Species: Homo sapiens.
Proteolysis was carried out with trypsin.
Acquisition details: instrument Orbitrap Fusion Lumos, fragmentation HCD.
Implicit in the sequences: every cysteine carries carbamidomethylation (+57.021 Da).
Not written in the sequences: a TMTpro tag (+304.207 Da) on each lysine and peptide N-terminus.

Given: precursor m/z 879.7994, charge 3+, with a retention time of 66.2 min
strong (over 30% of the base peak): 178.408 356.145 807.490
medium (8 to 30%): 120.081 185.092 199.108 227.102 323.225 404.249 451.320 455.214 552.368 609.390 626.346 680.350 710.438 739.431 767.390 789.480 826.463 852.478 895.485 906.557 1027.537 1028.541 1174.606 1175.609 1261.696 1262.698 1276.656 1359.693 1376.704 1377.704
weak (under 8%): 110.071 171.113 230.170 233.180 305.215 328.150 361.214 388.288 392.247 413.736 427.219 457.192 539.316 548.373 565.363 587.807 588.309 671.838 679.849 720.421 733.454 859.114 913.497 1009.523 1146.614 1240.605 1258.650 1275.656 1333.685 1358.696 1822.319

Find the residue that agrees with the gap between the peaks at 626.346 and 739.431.
The difference is 113.085, which corresponds to leucine or isoleucine (L/I), residue mass 113.084.

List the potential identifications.
SFSLSSNFTTPEEVPTGTK
Estimated confidence: 0.99
Alternative assignments: none

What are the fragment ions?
{"immonium F": 120.081, "internal TP-CO": 171.113, "internal TP": 199.108, "internal PE": 227.102, "cleaved tag": 305.215, "internal TPE": 328.150, "internal PEE": 356.145, "b(1)": 392.247, "y(5)^2": 404.249, "internal EVPT": 427.219, "y(1)": 451.320, "internal PEEV": 455.214, "internal TPEE": 457.192, "b(2)": 539.316, "y(2)": 552.368, "y(3)": 609.390, "b(3)": 626.346, "y(4)": 710.438, "b(4)": 739.431, "y(5)-H2O": 789.480, "y(5)": 807.490, "b(5)": 826.463, "b(6)-H2O": 895.485, "y(6)": 906.557, "b(6)": 913.497, "b(7)-H2O": 1009.523, "b(7)": 1027.537, "b(7) isotope": 1028.541, "a(8)": 1146.614, "b(8)": 1174.606, "b(8) isotope": 1175.609, "y(9)": 1261.696, "y(9) isotope": 1262.698, "b(9)": 1275.656, "b(10)-H2O": 1358.696, "b(10)": 1376.704, "b(10) isotope": 1377.704}